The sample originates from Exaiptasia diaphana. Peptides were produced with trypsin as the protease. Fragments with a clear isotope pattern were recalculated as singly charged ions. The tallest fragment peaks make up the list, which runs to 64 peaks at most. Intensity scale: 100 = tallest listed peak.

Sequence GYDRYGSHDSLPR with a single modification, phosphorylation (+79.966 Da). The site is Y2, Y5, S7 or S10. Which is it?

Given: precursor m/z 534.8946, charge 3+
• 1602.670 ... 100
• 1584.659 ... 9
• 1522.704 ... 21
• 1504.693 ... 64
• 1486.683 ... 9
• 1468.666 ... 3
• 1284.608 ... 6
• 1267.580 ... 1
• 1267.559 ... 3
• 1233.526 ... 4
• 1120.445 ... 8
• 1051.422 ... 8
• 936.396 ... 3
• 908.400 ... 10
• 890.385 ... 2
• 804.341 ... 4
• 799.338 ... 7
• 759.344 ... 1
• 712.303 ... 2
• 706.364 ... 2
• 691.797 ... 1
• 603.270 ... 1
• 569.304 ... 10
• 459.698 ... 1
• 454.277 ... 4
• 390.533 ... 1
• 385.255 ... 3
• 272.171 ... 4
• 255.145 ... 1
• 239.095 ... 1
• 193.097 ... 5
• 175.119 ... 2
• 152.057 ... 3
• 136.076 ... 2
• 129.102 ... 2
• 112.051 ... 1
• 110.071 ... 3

Site assignment: S10 (GYDRYGSHDS(ph)LPR). What is seen for b(7)+ at 799.338, y(6)+ at 804.341 and b(9)+ at 1051.422 fits S10 and does not fit S7. With the modification on S10 there is a fit to b(7)+ at 799.338, y(6)+ at 804.341 and b(9)+ at 1051.422; with it on Y5 there is not. ion(s): b(7)+ at 799.338, y(6)+ at 804.341 and b(9)+ at 1051.422 | fits: S10 | does not fit: Y2.

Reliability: 99%
Assignments:
110.071 → imm. H
136.076 → imm. Y
175.119 → y(1)+
193.097 → a(2)+
255.145 → y(2)-NH3+
272.171 → y(2)+
385.255 → y(3)+
454.277 → y(4)-H3PO4+
459.698 → b(8)-H2O++
569.304 → y(5)-H3PO4+
691.797 → y(11)++
706.364 → y(6)-H3PO4+
712.303 → b(6)+
799.338 → b(7)+
804.341 → y(6)+
908.400 → a(8)+
936.396 → b(8)+
1051.422 → b(9)+
1120.445 → b(10)-H3PO4+
1233.526 → b(11)-H3PO4+
1267.559 → y(10)+
1284.608 → y(11)-H3PO4+
1602.670 → p+